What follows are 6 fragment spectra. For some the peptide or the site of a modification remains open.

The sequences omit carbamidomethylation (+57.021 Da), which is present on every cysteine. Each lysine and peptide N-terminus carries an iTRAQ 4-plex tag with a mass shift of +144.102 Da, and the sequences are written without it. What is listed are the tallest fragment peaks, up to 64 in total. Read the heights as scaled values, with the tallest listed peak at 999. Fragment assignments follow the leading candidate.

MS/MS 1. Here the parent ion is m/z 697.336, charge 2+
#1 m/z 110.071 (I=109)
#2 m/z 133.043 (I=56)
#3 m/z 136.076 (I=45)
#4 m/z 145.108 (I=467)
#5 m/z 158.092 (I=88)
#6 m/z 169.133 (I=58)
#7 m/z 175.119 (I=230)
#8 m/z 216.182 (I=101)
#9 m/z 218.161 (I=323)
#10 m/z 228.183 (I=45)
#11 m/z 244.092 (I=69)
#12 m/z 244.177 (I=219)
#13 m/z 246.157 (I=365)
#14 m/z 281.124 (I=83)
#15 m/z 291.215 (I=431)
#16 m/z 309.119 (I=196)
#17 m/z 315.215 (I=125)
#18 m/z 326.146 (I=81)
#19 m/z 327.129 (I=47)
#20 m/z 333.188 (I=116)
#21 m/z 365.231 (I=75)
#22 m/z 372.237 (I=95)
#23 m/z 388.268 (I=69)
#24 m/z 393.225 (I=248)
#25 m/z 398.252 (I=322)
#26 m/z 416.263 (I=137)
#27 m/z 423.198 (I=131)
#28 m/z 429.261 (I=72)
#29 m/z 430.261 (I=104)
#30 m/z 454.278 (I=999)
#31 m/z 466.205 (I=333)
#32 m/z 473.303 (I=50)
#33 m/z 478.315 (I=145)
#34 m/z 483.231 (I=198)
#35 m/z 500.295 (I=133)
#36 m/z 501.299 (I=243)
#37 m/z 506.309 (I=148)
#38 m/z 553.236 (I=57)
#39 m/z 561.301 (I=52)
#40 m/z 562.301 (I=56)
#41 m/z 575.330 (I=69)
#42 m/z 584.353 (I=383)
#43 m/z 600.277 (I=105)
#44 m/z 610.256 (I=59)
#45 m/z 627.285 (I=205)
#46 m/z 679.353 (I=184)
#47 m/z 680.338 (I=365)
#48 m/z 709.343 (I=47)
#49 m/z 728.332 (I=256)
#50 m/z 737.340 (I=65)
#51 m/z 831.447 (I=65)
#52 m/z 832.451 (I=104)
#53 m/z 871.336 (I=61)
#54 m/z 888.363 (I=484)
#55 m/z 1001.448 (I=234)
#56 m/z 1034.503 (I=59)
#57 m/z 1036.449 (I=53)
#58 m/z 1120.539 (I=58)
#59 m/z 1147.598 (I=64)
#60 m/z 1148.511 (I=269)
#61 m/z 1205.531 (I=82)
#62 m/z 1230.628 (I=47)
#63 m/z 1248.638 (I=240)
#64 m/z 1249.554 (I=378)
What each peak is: 175.119 [y1 +R]; 483.231 [y5]; 627.285 [y7 +GS]; 728.332 [y8 +T]; 888.363 [y9 +C]; 1001.448 [y10 +L]; 1148.511 [y11 +F]; 246.157 [b1 +T]; 393.225 [b2 +F]; 506.309 [b3 +L]; 158.092 [y1-NH3]; 466.205 [y5-NH3]; 553.236 [y6-NH3]; 610.256 [y7-NH3]; 871.336 [y9-NH3]; 218.161 [a1]; 365.231 [a2]; 478.315 [a3]; 309.119 [internal PD(-h2o)GG]; 133.043 [C(cam) immonium]; 145.108 [whole tag]
Possible sequences:
1. TFLCTGSPD(-h2o)GGR (0.85)
2. none of these (0.15)
PTMs: dehydration on D9

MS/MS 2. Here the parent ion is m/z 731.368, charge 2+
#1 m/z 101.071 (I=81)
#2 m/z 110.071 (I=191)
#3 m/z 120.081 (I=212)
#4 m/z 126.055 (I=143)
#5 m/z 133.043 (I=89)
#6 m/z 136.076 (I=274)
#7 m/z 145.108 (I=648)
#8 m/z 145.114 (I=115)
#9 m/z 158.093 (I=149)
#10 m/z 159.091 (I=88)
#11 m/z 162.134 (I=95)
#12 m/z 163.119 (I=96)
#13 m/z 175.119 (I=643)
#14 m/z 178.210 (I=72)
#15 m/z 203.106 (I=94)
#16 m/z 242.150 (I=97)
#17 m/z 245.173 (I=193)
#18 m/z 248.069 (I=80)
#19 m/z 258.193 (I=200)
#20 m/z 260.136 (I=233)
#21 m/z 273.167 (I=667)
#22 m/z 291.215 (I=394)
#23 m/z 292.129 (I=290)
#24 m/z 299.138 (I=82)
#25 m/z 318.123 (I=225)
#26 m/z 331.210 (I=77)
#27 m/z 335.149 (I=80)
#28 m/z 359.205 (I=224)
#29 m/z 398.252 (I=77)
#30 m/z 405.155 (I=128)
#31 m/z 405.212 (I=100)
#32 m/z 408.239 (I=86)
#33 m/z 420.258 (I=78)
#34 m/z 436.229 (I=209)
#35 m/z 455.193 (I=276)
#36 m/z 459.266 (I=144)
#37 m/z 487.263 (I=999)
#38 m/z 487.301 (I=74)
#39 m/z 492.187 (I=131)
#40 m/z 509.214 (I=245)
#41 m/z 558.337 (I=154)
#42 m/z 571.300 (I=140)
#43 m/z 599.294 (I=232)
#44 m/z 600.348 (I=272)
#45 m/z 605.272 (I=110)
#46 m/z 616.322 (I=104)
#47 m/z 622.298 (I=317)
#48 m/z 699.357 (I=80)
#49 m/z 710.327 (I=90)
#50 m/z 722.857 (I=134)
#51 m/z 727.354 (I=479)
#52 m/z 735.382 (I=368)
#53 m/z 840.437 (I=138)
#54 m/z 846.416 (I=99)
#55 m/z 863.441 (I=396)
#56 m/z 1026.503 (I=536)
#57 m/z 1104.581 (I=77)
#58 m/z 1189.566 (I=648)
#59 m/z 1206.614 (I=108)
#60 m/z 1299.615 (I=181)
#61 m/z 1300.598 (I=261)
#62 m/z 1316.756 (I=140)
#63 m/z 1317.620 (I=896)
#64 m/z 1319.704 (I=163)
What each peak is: 175.119 [y1 +R]; 335.149 [y2 +C]; 509.214 [y4 +SS]; 622.298 [y5 +L]; 735.382 [y6 +I]; 863.441 [y7 +Q]; 1026.503 [y8 +Y]; 1189.566 [y9 +Y]; 273.167 [b1 +Q]; 436.229 [b2 +Y]; 599.294 [b3 +Y]; 727.354 [b4 +Q]; 840.437 [b5 +I]; 158.093 [y1-NH3]; 318.123 [y2-NH3]; 405.155 [y3-NH3]; 492.187 [y4-NH3]; 605.272 [y5-NH3]; 846.416 [y7-NH3]; 710.327 [b4-NH3]; 245.173 [a1]; 408.239 [a2]; 571.300 [a3]; 699.357 [a4]; 722.857 [precursor-NH3++]; 242.150 [internal QI]; 248.069 [internal SC]; 292.129 [internal YQ]; 405.212 [internal YQI]; 455.193 [internal YYQ]; 101.071 [Q immonium]; 133.043 [C(cam) immonium]; 136.076 [Y immonium]; 145.108 [whole tag]
Possible sequences:
1. QYYQILSSCR (0.99)
PTMs: only the fixed ones

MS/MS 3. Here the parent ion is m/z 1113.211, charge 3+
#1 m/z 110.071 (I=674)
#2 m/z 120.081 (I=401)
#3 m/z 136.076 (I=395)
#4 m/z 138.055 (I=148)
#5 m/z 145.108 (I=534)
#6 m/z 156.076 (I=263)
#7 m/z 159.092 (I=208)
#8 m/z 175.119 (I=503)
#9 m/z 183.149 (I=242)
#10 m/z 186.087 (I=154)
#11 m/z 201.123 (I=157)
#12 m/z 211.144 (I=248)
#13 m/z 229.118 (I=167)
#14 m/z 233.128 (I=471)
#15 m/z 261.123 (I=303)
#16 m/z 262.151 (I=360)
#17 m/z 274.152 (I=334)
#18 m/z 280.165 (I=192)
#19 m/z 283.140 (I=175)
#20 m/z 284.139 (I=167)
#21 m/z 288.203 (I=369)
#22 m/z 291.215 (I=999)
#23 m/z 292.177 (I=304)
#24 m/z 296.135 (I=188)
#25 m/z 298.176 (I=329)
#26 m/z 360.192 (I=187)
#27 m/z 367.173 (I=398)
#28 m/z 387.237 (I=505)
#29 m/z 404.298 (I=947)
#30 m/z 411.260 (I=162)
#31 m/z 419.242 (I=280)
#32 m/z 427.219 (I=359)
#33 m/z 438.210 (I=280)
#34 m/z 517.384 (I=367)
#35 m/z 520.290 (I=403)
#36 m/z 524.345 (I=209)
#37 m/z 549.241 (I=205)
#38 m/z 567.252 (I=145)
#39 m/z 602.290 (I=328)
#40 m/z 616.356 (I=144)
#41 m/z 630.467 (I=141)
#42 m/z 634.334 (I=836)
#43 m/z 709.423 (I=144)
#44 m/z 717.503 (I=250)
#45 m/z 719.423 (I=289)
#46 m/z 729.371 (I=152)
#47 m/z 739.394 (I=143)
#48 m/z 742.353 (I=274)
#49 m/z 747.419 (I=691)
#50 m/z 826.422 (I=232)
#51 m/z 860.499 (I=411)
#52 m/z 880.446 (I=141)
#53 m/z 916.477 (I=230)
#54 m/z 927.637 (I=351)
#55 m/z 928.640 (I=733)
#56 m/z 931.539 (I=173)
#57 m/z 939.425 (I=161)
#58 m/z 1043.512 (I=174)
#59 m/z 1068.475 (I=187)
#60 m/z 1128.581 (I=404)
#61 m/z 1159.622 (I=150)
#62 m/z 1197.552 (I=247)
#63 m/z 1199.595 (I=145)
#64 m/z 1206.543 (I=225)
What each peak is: 175.119 [y1 +R]; 288.203 [y2 +I]; 419.242 [y3 +M]; 939.425 [y7]; 1068.475 [y8 +E]; 292.177 [b1 +F]; 520.290 [b3 +LD]; 634.334 [b5 +GG]; 747.419 [b6 +L]; 860.499 [b7 +L]; 931.539 [b8 +A]; 1159.622 [b10 +NN]; 719.423 [a6]; 427.219 [internal PTLD]; 110.071 [H immonium]; 120.081 [F immonium]; 136.076 [Y immonium]; 145.108 [whole tag]
Possible sequences:
1. FLDGGLLANNPTLDAMTEIHEYNQDMIR selected as M+2 (0.90)
PTMs: only the fixed ones

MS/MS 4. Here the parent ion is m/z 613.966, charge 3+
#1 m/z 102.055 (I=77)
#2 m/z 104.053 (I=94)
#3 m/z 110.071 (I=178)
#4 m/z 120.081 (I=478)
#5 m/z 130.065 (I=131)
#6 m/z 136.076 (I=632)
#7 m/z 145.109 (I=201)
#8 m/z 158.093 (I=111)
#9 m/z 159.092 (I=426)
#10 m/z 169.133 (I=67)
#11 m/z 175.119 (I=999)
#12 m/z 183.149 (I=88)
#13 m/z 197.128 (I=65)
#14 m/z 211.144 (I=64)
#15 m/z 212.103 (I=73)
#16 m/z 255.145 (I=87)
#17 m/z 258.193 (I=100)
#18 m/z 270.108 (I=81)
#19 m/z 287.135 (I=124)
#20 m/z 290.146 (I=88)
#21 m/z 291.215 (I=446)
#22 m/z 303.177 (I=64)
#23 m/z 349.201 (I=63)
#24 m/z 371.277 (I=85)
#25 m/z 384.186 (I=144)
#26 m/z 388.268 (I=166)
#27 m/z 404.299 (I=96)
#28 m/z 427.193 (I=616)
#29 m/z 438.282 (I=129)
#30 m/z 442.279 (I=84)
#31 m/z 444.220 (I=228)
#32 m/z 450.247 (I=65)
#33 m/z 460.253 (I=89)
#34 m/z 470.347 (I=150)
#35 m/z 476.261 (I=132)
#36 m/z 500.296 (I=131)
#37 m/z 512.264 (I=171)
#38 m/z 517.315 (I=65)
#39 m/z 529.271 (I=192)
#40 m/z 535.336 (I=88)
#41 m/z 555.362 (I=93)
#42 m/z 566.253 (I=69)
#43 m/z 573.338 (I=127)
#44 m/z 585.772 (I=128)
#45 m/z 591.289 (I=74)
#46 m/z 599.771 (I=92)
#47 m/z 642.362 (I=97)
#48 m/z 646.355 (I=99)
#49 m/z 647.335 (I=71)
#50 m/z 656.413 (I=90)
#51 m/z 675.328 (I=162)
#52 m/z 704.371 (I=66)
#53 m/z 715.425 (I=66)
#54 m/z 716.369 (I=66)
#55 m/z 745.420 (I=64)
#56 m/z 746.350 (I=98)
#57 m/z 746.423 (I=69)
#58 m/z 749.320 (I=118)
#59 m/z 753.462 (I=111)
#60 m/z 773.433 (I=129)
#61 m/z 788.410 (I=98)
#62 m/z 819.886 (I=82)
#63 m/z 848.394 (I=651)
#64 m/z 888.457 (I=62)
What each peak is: 175.119 [y1 +R]; 529.271 [y4 +PQE]; 642.362 [y5 +L]; 746.350 [y11++]; 819.886 [y12++ +F]; 349.201 [b2 +GF]; 512.264 [b3 +Y]; 675.328 [b4 +Y]; 788.410 [b5 +L]; 158.093 [y1-NH3]; 287.135 [y2-NH3]; 647.335 [a4]; 102.055 [E immonium]; 104.053 [M immonium]; 120.081 [F immonium]; 136.076 [Y immonium]; 145.109 [whole tag]
Possible sequences:
1. GFYYLMQELPQER with a sodium ion in place of a proton (+21.982 Da) (unlocalised) (0.90)

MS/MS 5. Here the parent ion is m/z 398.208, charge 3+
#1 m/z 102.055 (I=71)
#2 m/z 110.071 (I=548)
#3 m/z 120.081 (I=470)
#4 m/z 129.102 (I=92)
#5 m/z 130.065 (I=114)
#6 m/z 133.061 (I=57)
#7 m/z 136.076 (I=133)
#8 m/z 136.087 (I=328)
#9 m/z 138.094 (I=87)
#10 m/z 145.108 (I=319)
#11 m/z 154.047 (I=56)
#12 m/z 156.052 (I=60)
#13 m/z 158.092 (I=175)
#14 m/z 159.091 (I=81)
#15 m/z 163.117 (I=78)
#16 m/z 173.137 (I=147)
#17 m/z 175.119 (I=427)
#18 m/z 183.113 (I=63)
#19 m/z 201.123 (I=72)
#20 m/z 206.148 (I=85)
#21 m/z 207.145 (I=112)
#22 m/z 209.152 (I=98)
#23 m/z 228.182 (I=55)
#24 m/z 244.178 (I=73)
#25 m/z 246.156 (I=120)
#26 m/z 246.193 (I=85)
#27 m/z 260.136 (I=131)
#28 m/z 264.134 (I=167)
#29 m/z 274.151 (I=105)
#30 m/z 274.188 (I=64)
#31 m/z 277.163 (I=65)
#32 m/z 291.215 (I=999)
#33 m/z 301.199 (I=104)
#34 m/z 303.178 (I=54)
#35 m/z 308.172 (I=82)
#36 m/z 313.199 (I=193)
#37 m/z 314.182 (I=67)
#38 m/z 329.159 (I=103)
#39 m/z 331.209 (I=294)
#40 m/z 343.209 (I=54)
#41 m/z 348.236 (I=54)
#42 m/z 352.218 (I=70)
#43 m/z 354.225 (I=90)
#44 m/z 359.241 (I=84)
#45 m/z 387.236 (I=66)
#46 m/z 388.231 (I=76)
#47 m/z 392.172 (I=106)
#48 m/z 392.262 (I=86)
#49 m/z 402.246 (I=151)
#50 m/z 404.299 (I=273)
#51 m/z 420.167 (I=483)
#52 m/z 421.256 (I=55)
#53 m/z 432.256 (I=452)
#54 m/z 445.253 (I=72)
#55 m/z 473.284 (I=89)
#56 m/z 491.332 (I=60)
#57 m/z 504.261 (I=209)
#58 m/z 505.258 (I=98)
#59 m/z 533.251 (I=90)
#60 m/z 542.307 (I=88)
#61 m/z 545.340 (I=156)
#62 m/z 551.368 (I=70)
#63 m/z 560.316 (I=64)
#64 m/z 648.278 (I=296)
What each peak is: 175.119 [y1 +R]; 274.188 [y2 +V]; 331.209 [y3 +G]; 432.256 [y4 +T]; 545.340 [y5 +I]; 260.136 [b1 +N(deam)]; 420.167 [b2 +C]; 533.251 [b3 +I]; 648.278 [b4 +D]; 158.092 [y1-NH3]; 313.199 [y3-H2O]; 314.182 [y3-NH3]; 392.172 [a2]; 505.258 [a3]; 145.108 [whole tag]
Possible sequences:
1. N(deam)CIDITGVR (0.99)
PTMs: deamidation on N1

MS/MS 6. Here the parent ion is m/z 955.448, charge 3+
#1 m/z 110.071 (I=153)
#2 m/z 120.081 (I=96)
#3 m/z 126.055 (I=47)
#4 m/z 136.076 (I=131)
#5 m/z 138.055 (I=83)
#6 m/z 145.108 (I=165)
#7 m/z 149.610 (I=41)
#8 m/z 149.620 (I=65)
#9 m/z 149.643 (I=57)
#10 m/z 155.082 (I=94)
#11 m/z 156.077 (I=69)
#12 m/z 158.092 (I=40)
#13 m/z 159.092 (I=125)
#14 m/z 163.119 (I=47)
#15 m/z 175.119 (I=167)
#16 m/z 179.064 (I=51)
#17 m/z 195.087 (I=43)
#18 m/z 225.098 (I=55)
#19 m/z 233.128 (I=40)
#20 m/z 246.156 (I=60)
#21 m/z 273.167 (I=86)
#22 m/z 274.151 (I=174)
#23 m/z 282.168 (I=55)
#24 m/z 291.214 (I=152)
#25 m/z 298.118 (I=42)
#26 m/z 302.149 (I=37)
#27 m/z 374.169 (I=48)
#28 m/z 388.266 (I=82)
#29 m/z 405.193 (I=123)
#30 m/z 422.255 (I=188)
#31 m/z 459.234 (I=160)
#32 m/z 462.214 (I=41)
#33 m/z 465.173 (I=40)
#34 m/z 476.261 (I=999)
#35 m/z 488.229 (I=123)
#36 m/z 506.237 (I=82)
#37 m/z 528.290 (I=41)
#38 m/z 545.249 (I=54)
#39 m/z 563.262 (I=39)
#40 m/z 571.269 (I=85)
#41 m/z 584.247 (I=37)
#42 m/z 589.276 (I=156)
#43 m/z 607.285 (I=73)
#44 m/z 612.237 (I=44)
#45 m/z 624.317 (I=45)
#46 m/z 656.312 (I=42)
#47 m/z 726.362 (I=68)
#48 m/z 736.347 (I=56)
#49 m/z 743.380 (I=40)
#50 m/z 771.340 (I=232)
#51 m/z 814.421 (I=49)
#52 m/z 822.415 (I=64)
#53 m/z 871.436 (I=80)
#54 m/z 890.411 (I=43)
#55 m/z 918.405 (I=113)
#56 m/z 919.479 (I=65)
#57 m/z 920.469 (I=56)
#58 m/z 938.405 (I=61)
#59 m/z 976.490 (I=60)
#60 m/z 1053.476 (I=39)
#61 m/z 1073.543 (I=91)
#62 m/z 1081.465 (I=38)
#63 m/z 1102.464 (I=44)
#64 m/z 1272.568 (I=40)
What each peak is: 291.214 [y1 +K]; 422.255 [y2 +M]; 624.317 [y4 +SD]; 822.415 [y6 +PT]; 919.479 [y7 +P]; 976.490 [y8 +G]; 1073.543 [y9 +P]; 273.167 [b1 +Q]; 528.290 [b4 +PSA]; 743.380 [b6 +SQ]; 814.421 [b7 +A]; 871.436 [b8 +G]; 607.285 [y4-NH3]; 726.362 [b6-NH3]; 1272.568 [b12-NH3]; 374.169 [internal SASQ]; 159.092 [W immonium]; 145.108 [whole tag]
Possible sequences:
1. QPSASQAGMSQ(deam)AGMWQPGPPTSDMK (0.50)
2. QPSASQAGMSQAGMWQPGPPTSDMK selected as M+1 (0.30)
3. QPSASQAGMSQAGMWQ(deam)PGPPTSDMK (0.10)

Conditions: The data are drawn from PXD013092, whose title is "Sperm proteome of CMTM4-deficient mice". The sample was sourced from Mus musculus. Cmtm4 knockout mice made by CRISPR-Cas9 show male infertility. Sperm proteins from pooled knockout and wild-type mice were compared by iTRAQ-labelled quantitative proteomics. Digestion: trypsin. Instrument = Q Exactive.